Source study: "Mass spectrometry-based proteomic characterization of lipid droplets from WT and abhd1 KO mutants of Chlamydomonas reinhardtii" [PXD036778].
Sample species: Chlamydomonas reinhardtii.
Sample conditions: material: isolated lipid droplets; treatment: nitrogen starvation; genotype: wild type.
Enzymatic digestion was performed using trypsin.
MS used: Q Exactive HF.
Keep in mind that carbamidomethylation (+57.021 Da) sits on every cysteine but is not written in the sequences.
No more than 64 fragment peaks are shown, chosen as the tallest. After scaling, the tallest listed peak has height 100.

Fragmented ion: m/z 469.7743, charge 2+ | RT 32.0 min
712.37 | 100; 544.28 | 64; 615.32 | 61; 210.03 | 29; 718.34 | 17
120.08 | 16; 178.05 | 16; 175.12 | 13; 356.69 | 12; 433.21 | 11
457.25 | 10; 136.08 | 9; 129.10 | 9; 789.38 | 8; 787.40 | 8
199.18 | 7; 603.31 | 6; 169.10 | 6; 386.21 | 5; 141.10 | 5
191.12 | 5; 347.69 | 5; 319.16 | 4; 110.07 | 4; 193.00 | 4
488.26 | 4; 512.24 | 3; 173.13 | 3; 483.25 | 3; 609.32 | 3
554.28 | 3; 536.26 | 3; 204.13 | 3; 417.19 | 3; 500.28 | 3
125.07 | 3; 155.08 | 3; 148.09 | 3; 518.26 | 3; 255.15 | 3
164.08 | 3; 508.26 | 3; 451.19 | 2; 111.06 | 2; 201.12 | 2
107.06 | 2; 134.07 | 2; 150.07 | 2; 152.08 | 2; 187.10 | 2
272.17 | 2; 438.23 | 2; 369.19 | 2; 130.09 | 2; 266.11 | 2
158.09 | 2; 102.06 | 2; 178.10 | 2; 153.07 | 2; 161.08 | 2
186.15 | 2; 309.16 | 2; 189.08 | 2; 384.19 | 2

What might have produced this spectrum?
1. LLPASAGGPR | near certain

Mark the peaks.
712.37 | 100 [y8]; 544.28 | 64 [y6]; 615.32 | 61 [y7]; 210.03 | 29 [n/a]; 718.34 | 17 [n/a]
120.08 | 16 [n/a]; 178.05 | 16 [n/a]; 175.12 | 13 [y1]; 356.69 | 12 [y8 2+]; 433.21 | 11 [n/a]
457.25 | 10 [y5]; 136.08 | 9 [n/a]; 129.10 | 9 [n/a]; 789.38 | 8 [n/a]; 787.40 | 8 [n/a]
199.18 | 7 [a2]; 603.31 | 6 [n/a]; 169.10 | 6 [internal-PA]; 386.21 | 5 [y4]; 141.10 | 5 [internal-PA-CO]
191.12 | 5 [n/a]; 347.69 | 5 [y8-H2O 2+]; 319.16 | 4 [n/a]; 110.07 | 4 [n/a]; 193.00 | 4 [n/a]
488.26 | 4 [n/a]; 512.24 | 3 [n/a]; 173.13 | 3 [n/a]; 483.25 | 3 [n/a]; 609.32 | 3 [n/a]
554.28 | 3 [n/a]; 536.26 | 3 [n/a]; 204.13 | 3 [n/a]; 417.19 | 3 [n/a]; 500.28 | 3 [n/a]
125.07 | 3 [n/a]; 155.08 | 3 [internal-GP]; 148.09 | 3 [n/a]; 518.26 | 3 [n/a]; 255.15 | 3 [y2-NH3]
164.08 | 3 [n/a]; 508.26 | 3 [n/a]; 451.19 | 2 [n/a]; 111.06 | 2 [n/a]; 201.12 | 2 [n/a]
107.06 | 2 [n/a]; 134.07 | 2 [n/a]; 150.07 | 2 [n/a]; 152.08 | 2 [n/a]; 187.10 | 2 [n/a]
272.17 | 2 [y2]; 438.23 | 2 [n/a]; 369.19 | 2 [y4-NH3]; 130.09 | 2 [n/a]; 266.11 | 2 [n/a]
158.09 | 2 [y1-NH3]; 102.06 | 2 [n/a]; 178.10 | 2 [n/a]; 153.07 | 2 [n/a]; 161.08 | 2 [n/a]
186.15 | 2 [n/a]; 309.16 | 2 [n/a]; 189.08 | 2 [n/a]; 384.19 | 2 [n/a]